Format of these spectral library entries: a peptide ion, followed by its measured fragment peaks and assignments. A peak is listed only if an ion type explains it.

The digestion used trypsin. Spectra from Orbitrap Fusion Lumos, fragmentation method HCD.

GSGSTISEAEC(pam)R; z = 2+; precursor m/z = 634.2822
117.065  22 "a2"
127.050  16 "b2-H2O"
145.060  40 "b2"
175.118  47 "y1"
184.071  69 "b3-H2O"
187.144  22 "TI-CO internal"
215.139  25 "TI internal"
271.103  53 "b4-H2O"
289.114  38 "b4"
349.165  107 "y2"
372.151  84 "b5-H2O"
390.162  39 "b5"
478.208  64 "y3"
485.234  83 "b6-H2O"
549.244  217 "y4"
660.277  23 "y5-H2O"
678.286  171 "y5"
747.306  22 "y6-H2O"
765.318  999 "y6"
878.401  374 "y7"
979.449  287 "y8"
1066.481  52 "y9"
1123.505  47 "y10"
Estimated confidence: 0.90